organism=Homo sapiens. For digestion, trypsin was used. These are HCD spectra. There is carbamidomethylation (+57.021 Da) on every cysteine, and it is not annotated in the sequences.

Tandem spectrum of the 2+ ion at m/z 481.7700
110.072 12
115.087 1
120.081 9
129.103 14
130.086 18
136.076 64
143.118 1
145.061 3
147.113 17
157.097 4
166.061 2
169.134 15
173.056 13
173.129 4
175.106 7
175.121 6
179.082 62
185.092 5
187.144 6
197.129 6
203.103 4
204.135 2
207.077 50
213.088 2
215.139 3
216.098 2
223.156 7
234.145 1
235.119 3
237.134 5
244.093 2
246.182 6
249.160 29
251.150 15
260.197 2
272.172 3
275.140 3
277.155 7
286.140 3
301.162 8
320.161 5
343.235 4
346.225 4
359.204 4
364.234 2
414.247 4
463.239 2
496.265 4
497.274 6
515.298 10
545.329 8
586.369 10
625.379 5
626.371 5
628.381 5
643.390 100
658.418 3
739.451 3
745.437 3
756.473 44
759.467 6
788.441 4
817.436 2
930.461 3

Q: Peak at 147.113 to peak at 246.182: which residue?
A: A residue mass of 99.068, that of valine (V), matches the observed gap of 99.069.

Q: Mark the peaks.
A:
| m/z | ion |
|---|---|
| 643.390 | y6 |
| 136.076 | immonium Y |
| 179.082 | a1 |
| 207.077 | b1 |
| 756.473 | y7 |
| 130.086 | y1-17 |
| 147.113 | y1 |
| 169.134 | int PV-28 |
| 129.103 | y1-18 |
| 586.369 | y5 |
| 301.162 | int GSR |
| 197.129 | int PV |
| 246.182 | y2 |
| 625.379 | y6-18 |
| 320.161 | b2 |
| 343.235 | y3 |
| 414.247 | int LGSR |
| 739.451 | y7-17 |
| 145.061 | int GS |

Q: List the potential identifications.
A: [Carbamyl]-YLGSRPVK 90%

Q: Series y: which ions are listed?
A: y1, y2, y3, y5, y6 and y7.

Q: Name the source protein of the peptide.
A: Splicing factor 3B subunit 3 (SF3B3, Q15393), residues 693 to 700.